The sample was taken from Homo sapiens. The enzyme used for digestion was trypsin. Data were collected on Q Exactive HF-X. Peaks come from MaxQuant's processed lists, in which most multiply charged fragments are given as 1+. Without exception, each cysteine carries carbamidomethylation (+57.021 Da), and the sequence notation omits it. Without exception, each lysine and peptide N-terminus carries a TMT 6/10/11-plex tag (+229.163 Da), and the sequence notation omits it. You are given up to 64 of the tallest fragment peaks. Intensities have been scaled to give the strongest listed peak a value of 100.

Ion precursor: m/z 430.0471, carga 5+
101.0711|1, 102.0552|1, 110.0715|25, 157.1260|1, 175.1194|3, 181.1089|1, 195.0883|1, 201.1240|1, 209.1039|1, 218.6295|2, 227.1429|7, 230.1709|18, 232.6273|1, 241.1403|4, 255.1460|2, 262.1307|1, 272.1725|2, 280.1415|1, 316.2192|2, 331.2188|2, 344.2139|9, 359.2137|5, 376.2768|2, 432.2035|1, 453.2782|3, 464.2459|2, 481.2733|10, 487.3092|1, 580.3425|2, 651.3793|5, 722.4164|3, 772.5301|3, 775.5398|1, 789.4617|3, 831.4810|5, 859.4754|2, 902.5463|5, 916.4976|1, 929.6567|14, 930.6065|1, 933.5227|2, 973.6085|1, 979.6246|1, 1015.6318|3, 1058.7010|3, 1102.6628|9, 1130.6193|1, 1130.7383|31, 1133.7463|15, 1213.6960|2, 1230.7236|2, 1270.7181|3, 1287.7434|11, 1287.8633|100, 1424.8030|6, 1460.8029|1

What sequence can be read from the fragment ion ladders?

Precursor neutral mass is 2145.199 Da (m/z 430.0471, charge state 5+).

Here is the y series, read from the C-terminus and starting from water plus a proton (19.018):
y1 175.1194: +156.1016 = R
y2 272.1725: +97.0531 = P
y3 432.2035: +160.0310 = C(+57.02)
y4 789.4617: +357.2582 = K(+229.16)
y5 902.5463: +113.0846 = L/I
y6 1015.6318: +113.0855 = L/I
y7 1102.6628: +87.0310 = S
y8 1230.7236: +128.0608 = Q
y9 1287.7434: +57.0198 = G
y10 1424.8030: +137.0596 = H
Between the last y ion and the whole peptide (MH+): 721.40 = a gap of unknown composition

The b ladder begins at 1.007 (a proton) and is read from the N-terminus:
b1 344.2139: +343.2066 = N with the terminal +229.16
b2 481.2733: +137.0594 = H
b3 580.3425: +99.0692 = V
b4 651.3793: +71.0368 = A
b5 722.4164: +71.0371 = A
b6 859.4754: +137.0590 = H
b7 916.4976: +57.0222 = G

The assignment is NHVAAHGQSLLKCPR, and calculation gives its mass as 2145.200 Da. These steps cannot tell L from I.

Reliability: almost certain, 99%
Peak assignments:
  101.0711 imm. Q
  110.0715 imm. H
  175.1194 y1
  230.1709 cleaved tag
  232.6273 b2-NH3++
  241.1403 b2++
  255.1460 y2-NH3
  272.1725 y2
  280.1415 internal-AAH
  316.2192 a1
  344.2139 b1
  432.2035 y3
  453.2782 a2
  464.2459 b2-NH3
  481.2733 b2
  580.3425 b3
  651.3793 b4
  722.4164 b5
  789.4617 y4
  831.4810 a6
  859.4754 b6
  902.5463 y5
  916.4976 b7
  1015.6318 y6
  1102.6628 y7
  1213.6960 y8-NH3
  1230.7236 y8
  1270.7181 y9-NH3
  1287.7434 y9
  1424.8030 y10